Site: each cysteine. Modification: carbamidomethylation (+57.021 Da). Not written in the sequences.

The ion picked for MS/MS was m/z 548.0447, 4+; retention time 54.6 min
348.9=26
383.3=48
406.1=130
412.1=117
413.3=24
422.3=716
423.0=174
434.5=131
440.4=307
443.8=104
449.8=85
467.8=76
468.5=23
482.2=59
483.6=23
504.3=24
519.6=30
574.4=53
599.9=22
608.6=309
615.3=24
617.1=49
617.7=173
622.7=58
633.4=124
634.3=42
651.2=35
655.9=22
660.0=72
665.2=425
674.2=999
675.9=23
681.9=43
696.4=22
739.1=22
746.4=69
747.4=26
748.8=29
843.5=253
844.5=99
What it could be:
- LSKTPRNHPDSIPIEKIDE: 90%
PTMs: none
Backbone bonds with an ion: 5 of 18
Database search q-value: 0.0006
Stretches of unproven order: L1-S11, K16-E19
Peak assignments: 412.1 b11(3+), 422.3 y7(2+), 449.8 b12(3+), 504.3 y4, 608.6 b11-H2O(2+), 617.7 b11(2+), 633.4 y5, 634.3 y5 iso1, 674.2 b12(2+), 746.4 y6, 747.4 y6 iso1, 843.5 y7, 844.5 y7 iso1

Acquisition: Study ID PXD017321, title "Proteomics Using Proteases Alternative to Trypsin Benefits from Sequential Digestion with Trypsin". The biological source of the sample is Schizosaccharomyces pombe OY26. Sample conditions: strain: oy26; material: whole cell lysate; extract: in-gel digest with GluC. Peptides were generated by digestion with Glu-C. MS/MS on LTQ Orbitrap Elite, fragmentation by CID. Fragment masses are of low resolution, good to about 0.5 m/z.